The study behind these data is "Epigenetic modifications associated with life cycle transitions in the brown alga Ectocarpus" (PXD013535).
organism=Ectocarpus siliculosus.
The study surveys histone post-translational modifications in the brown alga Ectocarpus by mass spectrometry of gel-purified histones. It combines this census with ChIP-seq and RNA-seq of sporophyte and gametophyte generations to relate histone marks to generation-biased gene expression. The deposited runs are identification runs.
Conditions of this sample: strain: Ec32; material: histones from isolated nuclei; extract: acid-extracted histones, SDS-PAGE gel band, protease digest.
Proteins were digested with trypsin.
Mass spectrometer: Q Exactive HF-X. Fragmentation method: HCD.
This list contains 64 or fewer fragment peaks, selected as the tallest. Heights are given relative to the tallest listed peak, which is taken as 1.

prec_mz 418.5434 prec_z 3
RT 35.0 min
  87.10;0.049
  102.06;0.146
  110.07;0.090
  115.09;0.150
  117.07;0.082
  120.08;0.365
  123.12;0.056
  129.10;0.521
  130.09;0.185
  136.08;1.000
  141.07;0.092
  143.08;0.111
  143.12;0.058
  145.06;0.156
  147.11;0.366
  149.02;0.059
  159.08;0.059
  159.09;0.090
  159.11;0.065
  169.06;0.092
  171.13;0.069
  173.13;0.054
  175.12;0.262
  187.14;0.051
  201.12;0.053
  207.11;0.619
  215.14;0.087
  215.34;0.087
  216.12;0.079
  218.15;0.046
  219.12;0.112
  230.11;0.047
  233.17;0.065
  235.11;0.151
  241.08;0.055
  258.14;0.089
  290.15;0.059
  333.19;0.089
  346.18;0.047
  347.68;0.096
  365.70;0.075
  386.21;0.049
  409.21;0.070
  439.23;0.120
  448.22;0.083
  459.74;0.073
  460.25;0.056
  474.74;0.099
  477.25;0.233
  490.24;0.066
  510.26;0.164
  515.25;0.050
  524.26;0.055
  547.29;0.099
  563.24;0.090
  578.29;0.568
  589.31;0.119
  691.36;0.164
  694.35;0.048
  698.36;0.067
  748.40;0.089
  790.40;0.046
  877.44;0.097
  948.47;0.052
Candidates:
  AYAASVKDWDK (very high, 99%)
Modifications: none; Monoisotopic mass: 1252.6088 Da; Bonds covered: 7 of 10; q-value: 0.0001; From protein: glyceraldehyde-3-phosphate dehydrogenase (phosphorylating) (TPI/GAP, D7FP79); Position in protein: 148-158; Species: Ectocarpus siliculosus
Peaks accounted for:
  87.10;0.049 ?
  102.06;0.146 ?
  110.07;0.090 ?
  115.09;0.150 ?
  117.07;0.082 ?
  120.08;0.365 ?
  123.12;0.056 ?
  129.10;0.521 y1-18
  130.09;0.185 y1-17
  136.08;1.000 immonium Y
  141.07;0.092 ?
  143.08;0.111 ?
  143.12;0.058 ?
  145.06;0.156 ?
  147.11;0.366 y1
  149.02;0.059 ?
  159.08;0.059 ?
  159.09;0.090 immonium W
  159.11;0.065 ?
  169.06;0.092 ?
  171.13;0.069 ?
  173.13;0.054 ?
  175.12;0.262 ?
  187.14;0.051 ?
  201.12;0.053 ?
  207.11;0.619 a2
  215.14;0.087 ?
  215.34;0.087 ?
  216.12;0.079 ?
  218.15;0.046 ?
  219.12;0.112 ?
  230.11;0.047 internal AAS
  233.17;0.065 ?
  235.11;0.151 b2
  241.08;0.055 ?
  258.14;0.089 ?
  290.15;0.059 ?
  333.19;0.089 ?
  346.18;0.047 ?
  347.68;0.096 ?
  365.70;0.075 ?
  386.21;0.049 ?
  409.21;0.070 ?
  439.23;0.120 y7^2
  448.22;0.083 y3
  459.74;0.073 ?
  460.25;0.056 ?
  474.74;0.099 y8^2
  477.25;0.233 ?
  490.24;0.066 ?
  510.26;0.164 y9^2
  515.25;0.050 ?
  524.26;0.055 ?
  547.29;0.099 ?
  563.24;0.090 y4
  578.29;0.568 ?
  589.31;0.119 ?
  691.36;0.164 ?
  694.35;0.048 ?
  698.36;0.067 ?
  748.40;0.089 ?
  790.40;0.046 y6
  877.44;0.097 y7
  948.47;0.052 y8
Looks chimeric with: SGLTGSWK, charge 2, m/z 418.22; its peaks: b2 145.06; b3 258.14; y2 333.19; y4 477.25; y5 578.29; y7 748.40